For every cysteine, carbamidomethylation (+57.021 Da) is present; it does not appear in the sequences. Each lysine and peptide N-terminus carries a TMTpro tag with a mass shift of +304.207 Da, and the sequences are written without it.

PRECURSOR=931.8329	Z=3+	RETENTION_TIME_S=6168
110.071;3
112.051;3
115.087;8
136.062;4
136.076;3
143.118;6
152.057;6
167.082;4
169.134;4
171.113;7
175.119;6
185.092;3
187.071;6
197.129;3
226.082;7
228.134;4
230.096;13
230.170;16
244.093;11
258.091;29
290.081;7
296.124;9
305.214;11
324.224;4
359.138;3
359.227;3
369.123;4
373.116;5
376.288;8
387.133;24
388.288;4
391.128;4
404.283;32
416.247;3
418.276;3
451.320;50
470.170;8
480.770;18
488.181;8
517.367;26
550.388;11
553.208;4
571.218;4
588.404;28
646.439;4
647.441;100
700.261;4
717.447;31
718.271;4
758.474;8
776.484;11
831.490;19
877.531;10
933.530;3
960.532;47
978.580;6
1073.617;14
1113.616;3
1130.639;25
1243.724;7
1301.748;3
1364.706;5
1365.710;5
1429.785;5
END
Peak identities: y1 at 451.320 | y2 at 550.388 | y3 at 647.441 | y3^2+ at 324.224 | y4 at 776.484 | y5 at 877.531 | y6 at 978.580 | y9 at 1364.706 | b1 at 404.283 | b2 at 517.367 | b3 at 588.404 | b4 at 717.447 | b5 at 831.490 | b6 at 960.532 | b7 at 1073.617 | b8 at 1130.639 | b9 at 1243.724 | b11 at 1429.785 | y4-H2O at 758.474 | b8-NH3 at 1113.616 | a1 at 376.288 | int(IG-CO) at 143.118 | int(PV-CO) at 169.134 | int(IG) at 171.113 | int(GE) at 187.071 | int(PV) at 197.129 | int(EN-H2O) at 226.082 | int(GIG) at 228.134 | int(PC-CO) at 230.096 | int(EN) at 244.093 | int(PC) at 258.091 | int(CE) at 290.081 | int(EPC-H2O) at 369.123 | int(CET-H2O) at 373.116 | int(EPC) at 387.133 | int(CET) at 391.128 | int(PCET) at 488.181 | int(PCETTE) at 718.271 | cleaved tag at 305.214 | y9 13C at 1365.710
Proposed peptides:
- VLAENEIGIGEPCETTEPVK [confident]
Calculated monoisotopic mass: 2792.4763 Da | Protein: Titin (TTN, Q8WZ42) | Protein positions: 28366-28385 | Species: Homo sapiens

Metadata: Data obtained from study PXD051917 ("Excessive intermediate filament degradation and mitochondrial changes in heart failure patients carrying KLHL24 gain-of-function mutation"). The material is from Homo sapiens. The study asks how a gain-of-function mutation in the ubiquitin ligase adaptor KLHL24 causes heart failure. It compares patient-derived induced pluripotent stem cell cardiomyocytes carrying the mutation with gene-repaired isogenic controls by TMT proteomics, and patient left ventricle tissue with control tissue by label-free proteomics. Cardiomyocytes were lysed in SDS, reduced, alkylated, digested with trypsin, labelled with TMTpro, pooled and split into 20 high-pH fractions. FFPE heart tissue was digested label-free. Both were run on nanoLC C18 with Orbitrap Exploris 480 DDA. Proteins were subjected to digestion with trypsin. The mass spectrometer used was Orbitrap Exploris 480, with HCD as the fragmentation method.